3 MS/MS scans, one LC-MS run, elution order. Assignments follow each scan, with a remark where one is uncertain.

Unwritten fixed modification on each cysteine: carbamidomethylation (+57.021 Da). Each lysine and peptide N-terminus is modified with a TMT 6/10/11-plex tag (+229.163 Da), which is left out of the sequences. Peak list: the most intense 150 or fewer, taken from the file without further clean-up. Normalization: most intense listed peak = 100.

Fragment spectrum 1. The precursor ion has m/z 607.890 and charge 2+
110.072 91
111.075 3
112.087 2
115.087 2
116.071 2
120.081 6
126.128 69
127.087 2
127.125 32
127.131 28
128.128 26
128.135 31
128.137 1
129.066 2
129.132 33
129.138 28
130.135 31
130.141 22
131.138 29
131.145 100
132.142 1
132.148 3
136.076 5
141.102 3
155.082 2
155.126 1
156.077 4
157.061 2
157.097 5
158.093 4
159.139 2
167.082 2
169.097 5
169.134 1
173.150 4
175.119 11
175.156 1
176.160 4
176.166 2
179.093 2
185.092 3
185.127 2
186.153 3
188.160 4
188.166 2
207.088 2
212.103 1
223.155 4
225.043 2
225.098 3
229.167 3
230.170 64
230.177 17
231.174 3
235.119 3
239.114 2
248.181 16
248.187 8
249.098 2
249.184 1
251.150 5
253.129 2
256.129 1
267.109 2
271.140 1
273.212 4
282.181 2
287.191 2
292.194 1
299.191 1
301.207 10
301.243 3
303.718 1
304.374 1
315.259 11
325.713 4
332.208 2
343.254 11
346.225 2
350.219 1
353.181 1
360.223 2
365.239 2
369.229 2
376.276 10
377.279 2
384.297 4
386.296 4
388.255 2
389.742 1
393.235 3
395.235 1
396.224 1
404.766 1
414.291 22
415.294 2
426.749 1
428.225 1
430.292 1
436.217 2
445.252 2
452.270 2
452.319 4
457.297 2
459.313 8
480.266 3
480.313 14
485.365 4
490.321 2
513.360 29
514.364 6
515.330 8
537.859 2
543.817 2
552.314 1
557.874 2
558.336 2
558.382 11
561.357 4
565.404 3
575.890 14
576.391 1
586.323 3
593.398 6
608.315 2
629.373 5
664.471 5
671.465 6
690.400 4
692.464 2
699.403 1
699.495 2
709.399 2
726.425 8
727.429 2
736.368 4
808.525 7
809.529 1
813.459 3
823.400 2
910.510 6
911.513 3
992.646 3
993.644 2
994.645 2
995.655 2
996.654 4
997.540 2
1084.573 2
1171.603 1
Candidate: no confident match
Measured neutral mass: 1213.765 Da

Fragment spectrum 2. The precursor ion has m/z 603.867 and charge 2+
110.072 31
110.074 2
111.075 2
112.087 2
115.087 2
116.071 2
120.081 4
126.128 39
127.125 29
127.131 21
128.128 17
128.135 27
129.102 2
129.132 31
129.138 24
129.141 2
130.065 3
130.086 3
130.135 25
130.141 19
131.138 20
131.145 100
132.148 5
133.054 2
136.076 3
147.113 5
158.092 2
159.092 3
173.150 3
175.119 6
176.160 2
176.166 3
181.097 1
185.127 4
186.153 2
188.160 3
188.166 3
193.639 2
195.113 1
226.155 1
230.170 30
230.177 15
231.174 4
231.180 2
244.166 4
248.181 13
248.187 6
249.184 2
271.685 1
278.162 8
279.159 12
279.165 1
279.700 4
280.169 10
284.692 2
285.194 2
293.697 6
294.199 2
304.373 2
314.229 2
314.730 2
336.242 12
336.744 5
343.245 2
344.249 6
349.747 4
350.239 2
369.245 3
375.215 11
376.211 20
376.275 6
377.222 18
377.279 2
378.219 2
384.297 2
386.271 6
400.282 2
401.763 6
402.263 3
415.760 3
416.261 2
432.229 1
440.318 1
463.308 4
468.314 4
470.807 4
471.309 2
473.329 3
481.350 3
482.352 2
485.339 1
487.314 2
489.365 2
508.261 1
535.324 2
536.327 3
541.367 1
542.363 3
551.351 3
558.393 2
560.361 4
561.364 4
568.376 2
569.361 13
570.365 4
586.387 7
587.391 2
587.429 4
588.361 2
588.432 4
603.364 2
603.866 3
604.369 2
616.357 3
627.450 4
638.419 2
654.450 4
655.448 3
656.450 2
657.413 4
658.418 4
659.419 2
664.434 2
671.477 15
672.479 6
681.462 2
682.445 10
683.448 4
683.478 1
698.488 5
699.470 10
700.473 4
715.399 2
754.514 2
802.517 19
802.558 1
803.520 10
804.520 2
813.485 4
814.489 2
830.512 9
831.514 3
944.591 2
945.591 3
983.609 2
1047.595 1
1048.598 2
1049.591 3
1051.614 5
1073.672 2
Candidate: not identified
Measured neutral mass: 1205.719 Da

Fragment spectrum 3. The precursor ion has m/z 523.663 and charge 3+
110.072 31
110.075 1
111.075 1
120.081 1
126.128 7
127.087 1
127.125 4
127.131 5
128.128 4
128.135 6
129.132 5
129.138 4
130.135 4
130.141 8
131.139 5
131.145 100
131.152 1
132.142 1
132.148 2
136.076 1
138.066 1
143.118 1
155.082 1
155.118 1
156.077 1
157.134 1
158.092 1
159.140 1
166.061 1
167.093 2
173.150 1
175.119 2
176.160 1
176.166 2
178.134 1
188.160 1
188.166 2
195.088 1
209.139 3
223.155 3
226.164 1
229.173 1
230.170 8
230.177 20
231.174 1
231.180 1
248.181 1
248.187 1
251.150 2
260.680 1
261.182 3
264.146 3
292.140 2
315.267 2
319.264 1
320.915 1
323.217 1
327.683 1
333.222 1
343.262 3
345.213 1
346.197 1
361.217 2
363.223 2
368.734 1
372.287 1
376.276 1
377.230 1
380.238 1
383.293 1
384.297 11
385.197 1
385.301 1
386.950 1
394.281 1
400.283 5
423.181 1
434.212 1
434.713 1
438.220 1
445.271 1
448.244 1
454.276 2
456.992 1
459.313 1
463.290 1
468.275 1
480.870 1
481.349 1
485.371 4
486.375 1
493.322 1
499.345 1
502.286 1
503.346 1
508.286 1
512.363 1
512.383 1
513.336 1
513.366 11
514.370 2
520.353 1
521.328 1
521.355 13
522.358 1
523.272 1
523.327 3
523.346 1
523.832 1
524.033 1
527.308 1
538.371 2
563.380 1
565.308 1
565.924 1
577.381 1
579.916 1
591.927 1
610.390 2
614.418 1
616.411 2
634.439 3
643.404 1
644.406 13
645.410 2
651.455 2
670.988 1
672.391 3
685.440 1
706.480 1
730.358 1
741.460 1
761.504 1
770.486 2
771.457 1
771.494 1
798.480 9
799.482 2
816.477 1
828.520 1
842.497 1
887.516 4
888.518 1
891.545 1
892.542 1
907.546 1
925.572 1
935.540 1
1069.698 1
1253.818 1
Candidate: unidentified
Measured neutral mass: 1567.967 Da

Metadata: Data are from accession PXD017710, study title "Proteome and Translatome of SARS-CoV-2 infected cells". Derived from Homo sapiens. Sample details: run type: fraction series; material: cells; fraction: 8. For digestion, trypsin was used. Instrument used: Q Exactive HF. Fragmentation used: HCD.